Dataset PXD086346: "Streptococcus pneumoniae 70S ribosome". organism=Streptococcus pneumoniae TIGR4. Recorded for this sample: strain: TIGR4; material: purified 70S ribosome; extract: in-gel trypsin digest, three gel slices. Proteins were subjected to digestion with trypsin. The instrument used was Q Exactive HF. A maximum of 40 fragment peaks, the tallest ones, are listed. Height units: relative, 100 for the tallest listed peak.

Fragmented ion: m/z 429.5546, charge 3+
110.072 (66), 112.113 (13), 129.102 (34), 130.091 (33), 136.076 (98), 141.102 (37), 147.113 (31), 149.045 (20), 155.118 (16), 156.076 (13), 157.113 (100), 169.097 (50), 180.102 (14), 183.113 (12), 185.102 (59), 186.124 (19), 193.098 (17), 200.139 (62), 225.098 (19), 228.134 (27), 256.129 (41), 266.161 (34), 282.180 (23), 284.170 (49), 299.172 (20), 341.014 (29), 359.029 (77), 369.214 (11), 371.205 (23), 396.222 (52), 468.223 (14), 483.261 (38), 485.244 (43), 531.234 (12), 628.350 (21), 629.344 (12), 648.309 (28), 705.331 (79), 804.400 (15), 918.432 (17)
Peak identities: 110.072 (immonium H), 129.102 (y1-H2O), 136.076 (immonium Y), 141.102 (internal PA-CO), 147.113 (y1), 169.097 (internal PA), 225.098 (internal SH), 228.134 (a3), 256.129 (b3), 266.161 (y2-H2O), 282.180 (internal PAL), 284.170 (y2), 299.172 (internal ALN), 369.214 (b4), 371.205 (y3), 396.222 (internal PALN), 468.223 (y4-NH3), 483.261 (b5), 485.244 (y4), 648.309 (y5), 705.331 (y6), 804.400 (y7), 918.432 (y8)
Possible sequences:
- SPALNVGYNSHK (0.99)
Elemental formula: C56H87N17O18 | Calculated mass: 1285.6415 Da | Precursor error: +0.4 ppm | Cleavages seen: 9 of 11 | Protein: Small ribosomal subunit protein uS12 (rpsL, P0A4A7) | Taxon: Streptococcus pneumoniae | Precursor neutral mass: 1285.642 Da | Order not fixed by the main ion series: S1-A3